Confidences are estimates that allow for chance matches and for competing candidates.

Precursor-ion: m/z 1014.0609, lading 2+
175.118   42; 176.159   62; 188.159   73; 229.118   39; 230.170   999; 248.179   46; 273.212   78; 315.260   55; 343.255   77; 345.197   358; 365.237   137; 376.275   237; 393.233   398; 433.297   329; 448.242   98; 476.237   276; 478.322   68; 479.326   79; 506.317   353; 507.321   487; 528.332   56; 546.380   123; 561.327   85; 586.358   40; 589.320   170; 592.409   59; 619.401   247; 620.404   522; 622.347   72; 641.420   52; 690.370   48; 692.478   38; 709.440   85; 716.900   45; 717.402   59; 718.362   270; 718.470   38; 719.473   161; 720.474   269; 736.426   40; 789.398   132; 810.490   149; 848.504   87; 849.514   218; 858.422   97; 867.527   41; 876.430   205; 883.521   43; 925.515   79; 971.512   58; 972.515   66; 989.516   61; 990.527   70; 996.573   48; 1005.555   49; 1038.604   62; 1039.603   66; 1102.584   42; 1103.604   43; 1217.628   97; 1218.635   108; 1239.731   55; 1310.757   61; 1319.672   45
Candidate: (+229.16)-DMLEASILDTYLGK(+229.16)
Confidence in the match: near certain
Not ruled out: none found
Precursor mass error: +0.5 ppm; Bonds covered: 13 of 13; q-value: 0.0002
Fragment matches: cleaved tag (230.17) | b1 (345.20) | y1 (376.28) | y2 (433.30) | a2 (448.24) | b2 (476.24) | y3 (546.38) | a3 (561.33) | b3 (589.32) | a4 (690.37) | y4 (709.44) | b4 (718.36) | b5 (789.40) | y5 (810.49) | b6-H2O (858.42) | b6 (876.43) | y6 (925.52) | b7-H2O (971.51) | b7-H2O 13C (972.52) | b7 (989.52) | b7 13C (990.53) | y7 (1038.60) | y7 13C (1039.60) | b9 (1217.63) | b9 13C (1218.64)

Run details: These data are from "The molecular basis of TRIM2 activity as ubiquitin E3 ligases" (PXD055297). Organisms in this study: Homo sapiens and Mus musculus. Conditions of this sample: method: TMT isobaric labelling, high pH reversed-phase fractionation, nanoLC-MS/MS DDA; fraction: fraction 3. For digestion, trypsin was used. Fragmentation = HCD.